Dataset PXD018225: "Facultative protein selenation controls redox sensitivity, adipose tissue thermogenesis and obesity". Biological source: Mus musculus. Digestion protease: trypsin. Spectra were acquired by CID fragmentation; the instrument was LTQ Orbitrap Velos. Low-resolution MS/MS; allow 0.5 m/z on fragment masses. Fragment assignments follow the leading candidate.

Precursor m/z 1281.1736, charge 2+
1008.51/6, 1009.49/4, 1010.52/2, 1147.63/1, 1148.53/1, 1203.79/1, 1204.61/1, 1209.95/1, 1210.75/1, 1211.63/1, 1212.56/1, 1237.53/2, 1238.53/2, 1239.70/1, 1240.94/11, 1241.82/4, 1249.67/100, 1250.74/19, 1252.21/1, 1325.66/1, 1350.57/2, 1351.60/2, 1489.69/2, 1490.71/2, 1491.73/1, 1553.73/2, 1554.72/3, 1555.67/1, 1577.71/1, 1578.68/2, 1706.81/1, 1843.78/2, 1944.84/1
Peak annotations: 1008.51 -> y6 | 1237.53 -> y8 | 1211.63 -> b9 | 1553.73 -> b12 | 1009.49 -> y6 13C
Possible identities:
* (tmt)-GAM(ox)ITHQNIINDC(nem)SGFIK(tmt) (tentative, 60%)